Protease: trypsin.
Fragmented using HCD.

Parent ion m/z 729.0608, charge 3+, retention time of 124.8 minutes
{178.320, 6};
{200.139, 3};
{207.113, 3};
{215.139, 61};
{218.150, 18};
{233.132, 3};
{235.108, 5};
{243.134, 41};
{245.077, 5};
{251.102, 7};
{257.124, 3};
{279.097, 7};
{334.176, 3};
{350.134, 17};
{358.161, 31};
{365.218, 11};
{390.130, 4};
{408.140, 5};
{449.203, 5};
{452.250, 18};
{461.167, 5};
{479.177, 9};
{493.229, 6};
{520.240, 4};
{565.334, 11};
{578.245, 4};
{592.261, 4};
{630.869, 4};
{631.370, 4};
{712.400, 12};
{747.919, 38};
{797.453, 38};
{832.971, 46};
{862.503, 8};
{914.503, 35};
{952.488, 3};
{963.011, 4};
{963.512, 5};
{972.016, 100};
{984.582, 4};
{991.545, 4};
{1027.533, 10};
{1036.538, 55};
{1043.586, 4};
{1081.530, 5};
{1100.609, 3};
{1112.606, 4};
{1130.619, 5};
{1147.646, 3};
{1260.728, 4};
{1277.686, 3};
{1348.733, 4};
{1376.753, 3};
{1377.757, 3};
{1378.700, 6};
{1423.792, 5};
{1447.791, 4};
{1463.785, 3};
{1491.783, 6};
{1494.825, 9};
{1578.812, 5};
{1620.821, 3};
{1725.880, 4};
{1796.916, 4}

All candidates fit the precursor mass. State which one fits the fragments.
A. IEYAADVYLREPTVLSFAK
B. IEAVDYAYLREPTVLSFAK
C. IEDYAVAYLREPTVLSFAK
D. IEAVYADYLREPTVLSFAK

C = IEDYAVAYLREPTVLSFAK. b and y ion matches: 15 for A, 17 for B, 22 for C and 15 for D.

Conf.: fairly confident, 90%
Ions assigned:
200.139	y2-H2O
207.113	internal YA-CO
215.139	a2
218.150	y2
235.108	internal YA
243.134	b2
245.077	internal ED
251.102	internal DY-CO
279.097	internal DY
334.176	internal YAV
350.134	internal DYA
358.161	b3
365.218	y3
390.130	internal EDY-H2O
408.140	internal EDY
449.203	internal DYAV
452.250	y4
479.177	internal EDYA
565.334	y5
592.261	b5
630.869	y11^2+
631.370	y11^2+ iso1
712.400	y12^2+
747.919	y13^2+
797.453	y14^2+
832.971	y15^2+
862.503	y8
914.503	y16^2+
963.011	y17-H2O^2+
963.512	y17-NH3^2+
972.016	y17^2+
991.545	y9
1027.533	y18-H2O^2+
1036.538	y18^2+
1130.619	y10-NH3
1147.646	y10
1260.728	y11
1423.792	y12
1494.825	y13
1620.821	b14